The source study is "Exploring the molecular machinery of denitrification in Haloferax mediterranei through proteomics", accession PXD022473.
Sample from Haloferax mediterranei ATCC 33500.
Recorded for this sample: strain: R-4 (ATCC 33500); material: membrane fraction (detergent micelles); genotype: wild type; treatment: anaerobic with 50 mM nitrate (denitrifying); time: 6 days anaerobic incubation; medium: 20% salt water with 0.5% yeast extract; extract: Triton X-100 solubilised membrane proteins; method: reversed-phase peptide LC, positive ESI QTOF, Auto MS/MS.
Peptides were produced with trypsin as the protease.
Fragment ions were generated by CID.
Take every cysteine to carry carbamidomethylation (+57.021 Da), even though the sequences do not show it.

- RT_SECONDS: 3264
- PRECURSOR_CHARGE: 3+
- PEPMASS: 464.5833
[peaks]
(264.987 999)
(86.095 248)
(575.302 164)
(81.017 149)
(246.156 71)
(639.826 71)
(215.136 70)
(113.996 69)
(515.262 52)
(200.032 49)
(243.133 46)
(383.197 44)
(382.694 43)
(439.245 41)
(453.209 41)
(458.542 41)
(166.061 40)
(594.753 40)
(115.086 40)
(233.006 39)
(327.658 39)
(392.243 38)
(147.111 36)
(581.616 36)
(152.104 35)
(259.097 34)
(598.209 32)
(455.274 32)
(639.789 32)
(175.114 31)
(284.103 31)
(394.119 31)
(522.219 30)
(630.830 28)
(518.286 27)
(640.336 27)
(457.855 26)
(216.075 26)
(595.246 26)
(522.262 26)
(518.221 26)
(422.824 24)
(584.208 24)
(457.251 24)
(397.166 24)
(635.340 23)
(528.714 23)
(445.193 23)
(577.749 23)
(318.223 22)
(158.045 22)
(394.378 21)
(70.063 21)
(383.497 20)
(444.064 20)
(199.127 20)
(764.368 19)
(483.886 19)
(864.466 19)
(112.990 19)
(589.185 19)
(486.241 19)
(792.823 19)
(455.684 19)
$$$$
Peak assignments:
m/z 246.16: y2
m/z 515.26: y5
m/z 383.20: y7^2
m/z 864.47: y8
m/z 575.30: y11^2
m/z 639.83: y12^2
m/z 243.13: b2
m/z 382.69: b7^2
m/z 439.25: b8^2
m/z 630.83: y12-18^2
m/z 397.17: b4-18
m/z 215.14: a2
m/z 70.06: immonium P
m/z 86.10: immonium L/I
Leading candidate: LEDGIVHLPGDAR, 0.99
Modified residues: none
Mass error: +5.4 ppm
Intensity explained: 27%
Backbone bonds with an ion: 7 of 12
Organism: Haloferax mediterranei